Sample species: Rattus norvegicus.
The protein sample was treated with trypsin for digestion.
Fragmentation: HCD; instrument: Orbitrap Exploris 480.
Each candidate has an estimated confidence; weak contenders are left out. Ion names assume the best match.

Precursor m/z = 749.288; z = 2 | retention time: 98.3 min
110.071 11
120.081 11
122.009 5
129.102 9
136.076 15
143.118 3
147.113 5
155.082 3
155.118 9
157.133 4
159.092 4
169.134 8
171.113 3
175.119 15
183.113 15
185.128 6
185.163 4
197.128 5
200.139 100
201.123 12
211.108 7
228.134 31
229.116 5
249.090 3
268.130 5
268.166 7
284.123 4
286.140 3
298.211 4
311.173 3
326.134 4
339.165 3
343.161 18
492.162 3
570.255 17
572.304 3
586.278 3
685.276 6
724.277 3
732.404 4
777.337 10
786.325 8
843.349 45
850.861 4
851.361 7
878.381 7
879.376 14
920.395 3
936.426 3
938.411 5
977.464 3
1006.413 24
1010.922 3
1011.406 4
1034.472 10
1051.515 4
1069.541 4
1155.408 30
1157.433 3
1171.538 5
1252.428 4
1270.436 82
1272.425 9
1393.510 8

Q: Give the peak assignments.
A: F immonium 120.081, Y immonium 136.076, y1 175.119, a2 200.139, b2-NH3 211.108, b2 228.134, b3-NH3 326.134, b3 343.161, b4 492.162, y4 570.255, y5 685.276, y6 786.325, y7 843.349, y8 1006.413, y9 1155.408, y10-H2O 1252.428, y10 1270.436

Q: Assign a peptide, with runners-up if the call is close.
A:
#1 NIDC[+45.9877]YGTDFC[+45.9877]VR	0.99

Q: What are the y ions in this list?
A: y1, y4, y5, y6, y7, y8, y9 and y10.

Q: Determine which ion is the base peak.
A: Ion a2 is the peak at m/z 200.139: the first 2 residues (NI), charge 1+, minus CO.